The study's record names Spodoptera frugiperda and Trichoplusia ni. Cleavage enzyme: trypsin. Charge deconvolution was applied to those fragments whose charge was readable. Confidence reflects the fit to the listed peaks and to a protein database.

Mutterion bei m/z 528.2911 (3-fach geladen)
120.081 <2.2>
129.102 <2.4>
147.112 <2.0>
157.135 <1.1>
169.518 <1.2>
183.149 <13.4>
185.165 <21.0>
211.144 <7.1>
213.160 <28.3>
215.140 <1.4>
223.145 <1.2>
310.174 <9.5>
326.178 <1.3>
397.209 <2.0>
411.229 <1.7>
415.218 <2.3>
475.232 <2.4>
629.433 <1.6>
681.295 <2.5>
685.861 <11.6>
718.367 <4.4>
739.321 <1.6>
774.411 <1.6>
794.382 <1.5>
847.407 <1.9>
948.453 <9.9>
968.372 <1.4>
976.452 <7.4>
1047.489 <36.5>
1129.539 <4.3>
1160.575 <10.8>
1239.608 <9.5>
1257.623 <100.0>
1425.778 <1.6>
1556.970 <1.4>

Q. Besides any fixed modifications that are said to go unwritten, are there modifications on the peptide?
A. No modification to report.

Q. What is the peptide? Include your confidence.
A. VLIPIAEEHRDYK
Estimated probability: 0.99
Competing matches: none in contention

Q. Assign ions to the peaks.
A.
129.102	y(1)-H2O
147.112	y(1)
183.149	internal IP-CO
185.165	a(2)
211.144	internal IP
213.160	b(2)
310.174	y(2)
685.861	y(11)++
718.367	y(5)
847.407	y(6)
976.452	y(7)
1047.489	y(8)
1160.575	y(9)
1239.608	y(10)-H2O
1257.623	y(10)

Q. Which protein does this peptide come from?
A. Dedicator of cytokinesis protein 7 isoform X1 (LOC118273235, A0A9R0EWG3, Spodoptera frugiperda), residues 1631 to 1643 (not unique: other genes encoding it, 2).

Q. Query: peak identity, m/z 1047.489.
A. mz=1047.489; ion=y(8); description=the last 8 residues (AEEHRDYK), charge 1+

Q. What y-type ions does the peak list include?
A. y1, y2, y5, y6, y7, y8, y9, y10 and y11.

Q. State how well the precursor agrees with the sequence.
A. Compared with the calculated m/z (528.2911), the error amounts to 0.0 ppm.